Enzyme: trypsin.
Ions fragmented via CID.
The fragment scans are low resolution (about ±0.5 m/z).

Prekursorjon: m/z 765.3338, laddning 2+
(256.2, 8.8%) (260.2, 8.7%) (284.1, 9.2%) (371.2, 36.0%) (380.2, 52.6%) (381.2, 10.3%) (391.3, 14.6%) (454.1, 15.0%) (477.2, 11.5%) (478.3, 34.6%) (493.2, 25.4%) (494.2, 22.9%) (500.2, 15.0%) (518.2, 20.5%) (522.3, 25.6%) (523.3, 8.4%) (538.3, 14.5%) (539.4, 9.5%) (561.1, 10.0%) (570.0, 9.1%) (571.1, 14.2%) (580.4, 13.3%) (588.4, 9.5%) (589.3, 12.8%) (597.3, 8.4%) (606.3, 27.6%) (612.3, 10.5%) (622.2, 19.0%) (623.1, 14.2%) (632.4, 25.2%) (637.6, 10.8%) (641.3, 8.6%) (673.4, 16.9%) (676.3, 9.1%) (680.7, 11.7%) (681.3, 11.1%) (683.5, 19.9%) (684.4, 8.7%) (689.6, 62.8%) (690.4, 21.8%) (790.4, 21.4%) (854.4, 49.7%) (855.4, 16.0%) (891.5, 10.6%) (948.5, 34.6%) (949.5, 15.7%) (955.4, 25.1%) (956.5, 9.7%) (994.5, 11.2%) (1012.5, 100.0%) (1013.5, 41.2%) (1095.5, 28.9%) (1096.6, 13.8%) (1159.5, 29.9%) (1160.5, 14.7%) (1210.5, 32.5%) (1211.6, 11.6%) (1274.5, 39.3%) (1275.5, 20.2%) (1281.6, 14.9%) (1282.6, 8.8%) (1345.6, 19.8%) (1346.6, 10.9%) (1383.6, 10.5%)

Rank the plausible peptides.
SPADM(ox)GTTM(ox)QSMLK (prob. 95%)

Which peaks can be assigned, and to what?
y9 1012.5, y7 854.4, y9 M+1 1013.5, y11 1274.5, b4 371.2, y4 478.3, y10 1159.5, y5 606.3, y8 955.4, b5 518.2, y11 M+1 1275.5, y12 1345.6, y12 2+ 673.4, y7 M+1 855.4, b5-H2O 500.2, y10 M+1 1160.5, y3 391.3, y10 2+ 580.4, y5-NH3 589.3, y9-H2O 994.5, y12 M+1 1346.6, b13 1383.6, y8 M+1 956.5, b7 676.3, b3 256.2, y2 260.2

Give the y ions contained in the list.
y2, y3, y4, y5, y7, y8, y9, y10, y11 and y12.